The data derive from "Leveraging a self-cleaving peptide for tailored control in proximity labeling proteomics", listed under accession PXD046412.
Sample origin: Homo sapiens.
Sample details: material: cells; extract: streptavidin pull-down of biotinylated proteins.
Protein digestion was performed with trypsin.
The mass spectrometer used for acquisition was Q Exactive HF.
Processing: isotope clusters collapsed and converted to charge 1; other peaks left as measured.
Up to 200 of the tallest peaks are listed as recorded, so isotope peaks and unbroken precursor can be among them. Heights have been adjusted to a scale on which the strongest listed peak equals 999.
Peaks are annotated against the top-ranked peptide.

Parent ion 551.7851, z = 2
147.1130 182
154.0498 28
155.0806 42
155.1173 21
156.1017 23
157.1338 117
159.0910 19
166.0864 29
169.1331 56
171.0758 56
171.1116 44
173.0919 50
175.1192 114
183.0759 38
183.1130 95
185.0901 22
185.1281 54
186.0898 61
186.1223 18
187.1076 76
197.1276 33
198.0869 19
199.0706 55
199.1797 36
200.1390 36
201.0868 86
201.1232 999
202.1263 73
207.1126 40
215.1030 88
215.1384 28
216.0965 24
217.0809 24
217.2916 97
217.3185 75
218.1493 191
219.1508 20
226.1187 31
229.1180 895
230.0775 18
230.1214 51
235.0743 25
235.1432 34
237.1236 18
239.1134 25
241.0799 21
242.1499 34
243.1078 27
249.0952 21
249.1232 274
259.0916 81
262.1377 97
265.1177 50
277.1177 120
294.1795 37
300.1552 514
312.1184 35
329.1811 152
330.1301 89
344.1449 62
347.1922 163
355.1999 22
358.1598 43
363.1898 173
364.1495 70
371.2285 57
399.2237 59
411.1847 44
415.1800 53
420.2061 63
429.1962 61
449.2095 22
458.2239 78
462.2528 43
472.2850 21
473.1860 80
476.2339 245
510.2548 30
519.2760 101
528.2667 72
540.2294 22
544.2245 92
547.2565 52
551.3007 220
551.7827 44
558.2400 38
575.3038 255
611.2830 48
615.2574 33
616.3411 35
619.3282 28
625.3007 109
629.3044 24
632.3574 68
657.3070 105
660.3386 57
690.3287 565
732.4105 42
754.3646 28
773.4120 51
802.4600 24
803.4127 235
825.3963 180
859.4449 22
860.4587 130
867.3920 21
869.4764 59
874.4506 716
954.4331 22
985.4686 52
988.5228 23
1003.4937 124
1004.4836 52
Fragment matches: y1 147.1130; y2 218.1493; y3 347.1922; y4 476.2339; y5 575.3038; y6 690.3287; y7 803.4127; y8 874.4506; y9 1003.4937; b2 229.1180; b3 300.1552; b5 528.2667; y2-H2O 200.1390; y3-H2O 329.1811; y4-H2O 458.2239; b5-H2O 510.2548; a2 201.1232; precursor 2+ 551.7827; int. AI-CO 157.1338; int. EA-CO 173.0919; int. EA-H2O 183.0759; int. AI 185.1281; int. DV-CO 187.1076; int. EA 201.0868; int. DV 215.1030; int. EE-H2O 241.0799; int. EE 259.0916; int. EEA-H2O 312.1184; int. EEA 330.1301; int. DVE 344.1449; int. VEE 358.1598; int. AIDV 399.2237; int. EAID 429.1962; int. DVEE 473.1860; a2 isotope 202.1263; y2 isotope 219.1508; b2 isotope 230.1214
Candidate peptides:
#1 VEAIDVEEAK (prob. 99%)
Mods: none; Monoisotopic mass: 1101.5554 Da; Precursor error: +0.3 ppm; Explained intensity: 62%; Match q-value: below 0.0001; Protein match: DNA replication licensing factor MCM4 (MCM4, P33991); Order taken from the database: none